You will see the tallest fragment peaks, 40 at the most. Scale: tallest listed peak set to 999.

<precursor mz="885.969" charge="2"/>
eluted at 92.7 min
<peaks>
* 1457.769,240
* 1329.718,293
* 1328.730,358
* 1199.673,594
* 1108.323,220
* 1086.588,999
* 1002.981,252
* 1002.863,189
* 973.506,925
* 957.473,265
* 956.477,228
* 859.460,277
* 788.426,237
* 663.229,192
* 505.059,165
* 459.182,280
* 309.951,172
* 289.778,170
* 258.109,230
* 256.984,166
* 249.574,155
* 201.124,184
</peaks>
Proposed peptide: ISNQELLNAENRIEK 99%
Monoisotopic mass: 1769.9272 Da
Bond coverage: 6 of 14
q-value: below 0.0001
Protein match: Outer membrane protein assembly factor BamA (CT0266, Q8KFQ6)
Organism: Chlorobaculum tepidum
Order taken from the database: I1-S2, N3-E5, E10-K15
Fragment ions:
* 201.124 = b2
* 258.109 = int QE
* 459.182 = int SNQE
* 788.426 = y6
* 859.460 = y7
* 956.477 = y8-NH3
* 957.473 = y8-NH3 M+1
* 973.506 = y8
* 1086.588 = y9
* 1199.673 = y10

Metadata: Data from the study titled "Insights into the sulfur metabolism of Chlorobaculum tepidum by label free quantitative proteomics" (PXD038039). The sample analysed here came from Chlorobaculum tepidum TLS. The peptides come from proteins digested with trypsin. Tandem mass spectra were obtained by HCD.